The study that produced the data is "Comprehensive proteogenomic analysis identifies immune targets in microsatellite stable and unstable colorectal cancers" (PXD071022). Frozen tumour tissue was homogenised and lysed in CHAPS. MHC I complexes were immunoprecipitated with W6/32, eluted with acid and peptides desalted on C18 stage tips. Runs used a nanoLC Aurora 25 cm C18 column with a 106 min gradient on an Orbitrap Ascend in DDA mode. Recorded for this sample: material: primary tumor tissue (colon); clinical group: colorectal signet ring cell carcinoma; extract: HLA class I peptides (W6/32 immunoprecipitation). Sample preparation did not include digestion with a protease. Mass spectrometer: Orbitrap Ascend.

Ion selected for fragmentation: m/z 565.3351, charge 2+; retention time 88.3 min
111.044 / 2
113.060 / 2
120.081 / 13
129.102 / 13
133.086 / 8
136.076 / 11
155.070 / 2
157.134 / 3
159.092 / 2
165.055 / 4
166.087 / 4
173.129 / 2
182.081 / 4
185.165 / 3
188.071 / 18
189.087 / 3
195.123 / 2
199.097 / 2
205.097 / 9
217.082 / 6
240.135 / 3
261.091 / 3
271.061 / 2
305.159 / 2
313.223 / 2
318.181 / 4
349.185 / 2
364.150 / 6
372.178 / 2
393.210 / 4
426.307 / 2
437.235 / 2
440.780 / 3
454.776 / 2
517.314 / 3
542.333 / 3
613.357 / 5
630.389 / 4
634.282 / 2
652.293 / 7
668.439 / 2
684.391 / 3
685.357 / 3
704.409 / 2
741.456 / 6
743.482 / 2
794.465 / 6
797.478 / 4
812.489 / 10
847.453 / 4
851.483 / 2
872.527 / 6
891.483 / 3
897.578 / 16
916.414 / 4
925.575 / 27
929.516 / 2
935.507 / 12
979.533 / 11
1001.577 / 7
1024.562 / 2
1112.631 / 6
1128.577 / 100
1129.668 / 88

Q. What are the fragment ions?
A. 205.10 -> y1; 318.18 -> y2; 517.31 -> y4; 743.48 -> y6; 872.53 -> y7; 1001.58 -> y8; 613.36 -> b5; 741.46 -> b6; 812.49 -> b7; 925.58 -> b8; 240.14 -> b2-18; 454.78 -> b8-17^2; 897.58 -> a8; 1129.67 -> prec; 159.09 -> immonium W

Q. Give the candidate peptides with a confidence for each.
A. KEELLKAIW - 0.99

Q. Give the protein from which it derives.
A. Switch-associated protein 70 (SWAP70, Q9UH65), residues 5 to 13.

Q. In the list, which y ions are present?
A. y1, y2, y4, y6, y7 and y8.

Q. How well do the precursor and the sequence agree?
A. The calculated value is m/z 565.3344, and the resulting error is +1.2 ppm.

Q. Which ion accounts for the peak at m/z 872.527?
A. The peak at m/z 872.527 is assigned to y7, which represents the last 7 residues (ELLKAIW), charge 1+.